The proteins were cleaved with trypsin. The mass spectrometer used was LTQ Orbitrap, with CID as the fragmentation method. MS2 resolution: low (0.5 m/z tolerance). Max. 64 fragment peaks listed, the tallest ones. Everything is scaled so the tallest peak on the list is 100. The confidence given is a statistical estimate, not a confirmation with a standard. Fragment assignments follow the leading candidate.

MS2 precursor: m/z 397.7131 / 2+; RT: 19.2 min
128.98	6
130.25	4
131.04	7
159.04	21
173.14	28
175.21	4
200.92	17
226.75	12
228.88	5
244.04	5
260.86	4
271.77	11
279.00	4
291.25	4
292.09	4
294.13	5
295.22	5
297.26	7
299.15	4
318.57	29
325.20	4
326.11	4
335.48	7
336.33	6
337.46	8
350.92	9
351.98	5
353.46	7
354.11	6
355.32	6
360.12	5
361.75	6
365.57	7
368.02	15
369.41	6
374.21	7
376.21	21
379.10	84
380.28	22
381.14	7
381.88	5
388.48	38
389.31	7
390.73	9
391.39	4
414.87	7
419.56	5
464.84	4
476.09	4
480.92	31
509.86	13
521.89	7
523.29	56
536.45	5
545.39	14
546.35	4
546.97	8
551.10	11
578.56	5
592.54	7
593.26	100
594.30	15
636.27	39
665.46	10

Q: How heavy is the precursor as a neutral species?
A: A neutral mass of 793.412 Da follows from (m/z − 1.00728) × 2.

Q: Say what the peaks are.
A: y1 +R at 175.21; y3 +NS at 376.21; y4 +F at 523.29; y5 +L at 636.27; y5^2 at 318.57; b2 +SA at 159.04; a2 at 131.04; precursor-H2O^2 at 388.48

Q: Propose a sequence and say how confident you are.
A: SALFNSR (confidence 0.90)

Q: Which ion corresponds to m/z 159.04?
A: m/z 159.04 is assigned as b2, that is, the first 2 residues (SA), charge 1+.

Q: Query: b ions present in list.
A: b2.

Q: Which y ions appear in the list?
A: y1, y3, y4 and y5.

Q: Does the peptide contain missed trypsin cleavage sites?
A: There are none.